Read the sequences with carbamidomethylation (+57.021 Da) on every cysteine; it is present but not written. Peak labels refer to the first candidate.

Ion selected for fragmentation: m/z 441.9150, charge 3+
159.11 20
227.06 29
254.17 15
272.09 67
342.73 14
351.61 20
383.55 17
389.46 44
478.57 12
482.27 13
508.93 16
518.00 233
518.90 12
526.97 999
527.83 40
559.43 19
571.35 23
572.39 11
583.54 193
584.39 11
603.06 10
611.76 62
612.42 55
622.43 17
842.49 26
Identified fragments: b2 272.09 | y9+++ 351.61 | y4 or y9-H2O++ 518.00 | y9++ 526.97
Best match: DRARAHVETLR
Confidence: 98%
Other candidates: none close
Calculated mass: 1322.7167 Da; Share of listed intensity explained: 67%; Bond coverage: 1 of 10; Source protein: Apolipoprotein A-I (APOA1, P15497); Protein positions: 173-183; Residues whose order the peaks leave open: D1-R2, A3-R11

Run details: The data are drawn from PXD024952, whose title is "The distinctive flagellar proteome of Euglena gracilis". Sample species: Euglena gracilis. Recorded for this sample: strain: Z1; medium: Hutner's medium; material: flagellar fraction. Digestion protease: trypsin. MS/MS on LTQ Orbitrap Velos, fragmentation by CID. MS2 resolution: low (0.5 m/z tolerance).